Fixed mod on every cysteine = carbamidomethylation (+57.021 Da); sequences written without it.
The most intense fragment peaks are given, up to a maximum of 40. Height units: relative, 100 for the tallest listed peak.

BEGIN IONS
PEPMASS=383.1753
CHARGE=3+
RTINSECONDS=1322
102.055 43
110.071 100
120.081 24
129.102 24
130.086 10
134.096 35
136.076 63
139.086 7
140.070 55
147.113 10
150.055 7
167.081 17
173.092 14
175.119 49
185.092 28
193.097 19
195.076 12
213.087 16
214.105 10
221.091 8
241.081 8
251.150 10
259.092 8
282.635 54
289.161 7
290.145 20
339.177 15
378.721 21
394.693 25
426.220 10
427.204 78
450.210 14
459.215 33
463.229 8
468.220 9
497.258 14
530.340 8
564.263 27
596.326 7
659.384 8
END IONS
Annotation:
175.119,y1
530.340,y4
659.384,y5
259.092,b2
241.081,b2-H2O
102.055,a1
Best candidate: EEDDEELLR 0.90
Mods: none
Chemical formula: C46H74N12O22
Theoretical neutral mass: 1146.5041 Da
Mass error: +0.0 ppm
Share of listed intensity explained: 13%
Bond coverage: 4 of 8
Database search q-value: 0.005
Protein match: Actin-binding LIM protein 1 (ABLIM1, O14639)
Location: 590-598
Observed mass: 1146.504 Da
Order taken from the database: E6-L8
Another precursor seems to contribute: AEGYEVAHGGR, 3+, precursor 382.52. Ions: y3 289.161, y4 426.220, y5 497.258, y6 596.326

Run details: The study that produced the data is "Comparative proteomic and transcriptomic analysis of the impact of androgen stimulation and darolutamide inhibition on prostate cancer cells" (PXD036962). The sample comes from Homo sapiens. Experimental condition: strain: VCaP; material: prostate cancer cell line. Protein cleavage by trypsin. Peptides were fragmented with HCD and the spectra were recorded on Q Exactive Plus.